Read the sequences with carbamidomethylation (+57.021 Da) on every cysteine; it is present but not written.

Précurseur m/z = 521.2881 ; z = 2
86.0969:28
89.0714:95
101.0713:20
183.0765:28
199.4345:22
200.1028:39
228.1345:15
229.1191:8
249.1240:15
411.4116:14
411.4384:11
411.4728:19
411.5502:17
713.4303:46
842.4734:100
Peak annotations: 713.4303 is y7 | 842.4734 is y8 | 200.1028 is b2 | 183.0765 is b2-NH3 | 86.0969 is Imm-L/I | 101.0713 is Imm-Q
What it could be:
- AQEGLRPGTL - 0.60
- other - 0.40
Observed mass: 1040.562 Da

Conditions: Organism of origin: Homo sapiens. Quantitative label-free proteomics of neutrophil extracellular trap (NET) proteins released by ultra-pure neutrophils stimulated with PMA (NOX2-dependent) or the calcium ionophore A23187 (NOX2-independent) for 4 h. These runs hold NETs from three healthy donors, each stimulated with both agonists; the wider study also compares rheumatoid arthritis and lupus neutrophils. The proteins had been digested by trypsin. Measurements were performed with Q Exactive as the instrument.